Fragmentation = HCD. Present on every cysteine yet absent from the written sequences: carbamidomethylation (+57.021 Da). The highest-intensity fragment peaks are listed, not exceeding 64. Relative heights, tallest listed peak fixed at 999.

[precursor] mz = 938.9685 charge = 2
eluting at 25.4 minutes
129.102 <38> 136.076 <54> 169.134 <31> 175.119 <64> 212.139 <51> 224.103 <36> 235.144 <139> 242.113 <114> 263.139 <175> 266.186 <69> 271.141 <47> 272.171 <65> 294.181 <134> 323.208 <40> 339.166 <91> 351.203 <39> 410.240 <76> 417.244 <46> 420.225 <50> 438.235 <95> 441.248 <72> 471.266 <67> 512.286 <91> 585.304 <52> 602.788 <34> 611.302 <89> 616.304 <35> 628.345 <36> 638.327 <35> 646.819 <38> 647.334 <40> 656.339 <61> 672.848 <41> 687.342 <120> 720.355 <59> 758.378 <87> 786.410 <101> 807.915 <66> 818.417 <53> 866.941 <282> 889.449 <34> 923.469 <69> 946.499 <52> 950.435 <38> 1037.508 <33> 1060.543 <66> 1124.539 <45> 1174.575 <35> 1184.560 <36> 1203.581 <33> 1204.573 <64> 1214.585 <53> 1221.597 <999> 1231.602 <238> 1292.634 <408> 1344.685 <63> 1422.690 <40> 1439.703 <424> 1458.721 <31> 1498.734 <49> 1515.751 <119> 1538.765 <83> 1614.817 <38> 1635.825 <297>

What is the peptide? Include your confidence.
SGPPVFAPSNHVSEAQPR (0.99)

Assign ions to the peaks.
175.119 → y1
224.103 → b3-H2O
242.113 → b3
272.171 → y2
294.181 → int(PPV)
339.166 → b4
351.203 → int(GPPV)
410.240 → a5
420.225 → b5-H2O
438.235 → b5
441.248 → int(PPVF)
471.266 → y4
512.286 → int(PPVFA)
585.304 → b6
602.788 → y11-NH3^2
611.302 → y11^2
628.345 → a7
638.327 → b7-H2O
646.819 → y12^2
656.339 → b7
687.342 → y6
720.355 → y13^2
786.410 → y7
818.417 → y15^2
866.941 → y16^2
923.469 → y8
1037.508 → y9
1124.539 → y10
1203.581 → y11-H2O
1204.573 → y11-NH3
1221.597 → y11
1292.634 → y12
1439.703 → y13
1538.765 → y14
1635.825 → y15

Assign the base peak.
The m/z 1221.597 peak is y11, meaning the last 11 residues (PSNHVSEAQPR), charge 1+.

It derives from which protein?
Pleckstrin homology domain-containing family O member 2 (PLEKHO2, Q8TD55), residues 180 to 197.

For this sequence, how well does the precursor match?
Theory gives m/z 938.9687; the error is then -0.2 ppm.